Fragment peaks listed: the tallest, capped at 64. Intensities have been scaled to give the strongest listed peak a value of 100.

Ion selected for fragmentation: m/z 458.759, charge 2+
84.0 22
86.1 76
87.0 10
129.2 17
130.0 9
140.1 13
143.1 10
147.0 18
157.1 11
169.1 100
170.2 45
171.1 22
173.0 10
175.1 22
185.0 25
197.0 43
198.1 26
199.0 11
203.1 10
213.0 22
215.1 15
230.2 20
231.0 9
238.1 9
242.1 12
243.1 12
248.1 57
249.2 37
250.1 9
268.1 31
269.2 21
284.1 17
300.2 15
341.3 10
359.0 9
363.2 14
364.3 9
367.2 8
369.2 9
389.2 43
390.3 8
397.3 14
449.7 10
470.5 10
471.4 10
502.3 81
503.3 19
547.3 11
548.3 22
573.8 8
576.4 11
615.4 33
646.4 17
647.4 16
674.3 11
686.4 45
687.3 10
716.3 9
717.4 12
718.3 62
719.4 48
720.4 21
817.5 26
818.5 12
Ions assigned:
y1: 147.0
a2: 169.1
b2: 197.0
y2-H2O or y4-H2O++: 230.2
y2: 248.1
b3: 268.1
b4: 369.2
parent-H2O++: 449.7
y5: 548.3
y7: 720.4
y8: 817.5
y8 iso1: 818.5
Sequence: VPATATQTK, 0.95
Mods: none
Formula: C39H69N11O14
Intensity explained: 26%
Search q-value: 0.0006
Source protein: Nuclear factor related to kappa-B-binding protein (NFRKB, Q6P4R8)
Protein's organism: Homo sapiens
Neutral mass: 915.503 Da

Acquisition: The biological material was derived from Homo sapiens. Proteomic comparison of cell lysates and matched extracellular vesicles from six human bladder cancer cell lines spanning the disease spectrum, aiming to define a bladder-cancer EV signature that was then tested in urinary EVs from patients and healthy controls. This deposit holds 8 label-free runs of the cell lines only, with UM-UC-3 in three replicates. Digested with trypsin. MS/MS on Orbitrap Eclipse, fragmentation by HCD. Fragment masses are of low resolution, good to about 0.5 m/z.